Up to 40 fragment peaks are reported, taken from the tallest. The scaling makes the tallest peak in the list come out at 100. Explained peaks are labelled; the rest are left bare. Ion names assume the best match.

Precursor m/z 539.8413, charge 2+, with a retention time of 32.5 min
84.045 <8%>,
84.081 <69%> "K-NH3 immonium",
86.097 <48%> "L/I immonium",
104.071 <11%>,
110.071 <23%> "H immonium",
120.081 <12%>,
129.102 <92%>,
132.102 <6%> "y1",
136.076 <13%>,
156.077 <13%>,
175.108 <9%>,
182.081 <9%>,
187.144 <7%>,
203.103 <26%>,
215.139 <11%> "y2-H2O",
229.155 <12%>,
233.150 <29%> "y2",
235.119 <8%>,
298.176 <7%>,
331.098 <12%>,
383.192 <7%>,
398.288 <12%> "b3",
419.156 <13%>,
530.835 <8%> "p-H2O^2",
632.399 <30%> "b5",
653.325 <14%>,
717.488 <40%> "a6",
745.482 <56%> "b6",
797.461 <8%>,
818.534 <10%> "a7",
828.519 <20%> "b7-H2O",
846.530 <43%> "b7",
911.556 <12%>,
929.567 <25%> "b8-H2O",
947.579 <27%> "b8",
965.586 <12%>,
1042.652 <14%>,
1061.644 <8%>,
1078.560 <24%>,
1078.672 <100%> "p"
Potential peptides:
1. KIRPHITTL	99%
Mods: none
Molecular formula: C49H87N15O12
Backbone bonds with an ion: 5 of 8
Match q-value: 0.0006
From protein: Pumilio homolog 2 (PUM2, Q8TB72)
Position in protein: 1023-1031
Protein's organism: Homo sapiens

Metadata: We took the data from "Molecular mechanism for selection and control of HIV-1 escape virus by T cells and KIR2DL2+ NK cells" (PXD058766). Species in the dataset: Homo sapiens and Human immunodeficiency virus 1. Sample conditions: strain: CD4.221-C*12:02; material: B lymphoblastoid cells; treatment: HIV-1 NL4-3 PolV472A infection; genotype: virus Pol V472A mutant; time: 3 days post infection; extract: HLA class I peptides (W6/32 immunoprecipitation); fraction: odd fraction pool. The workflow contained no protease digestion step. Instrument | Q Exactive HF.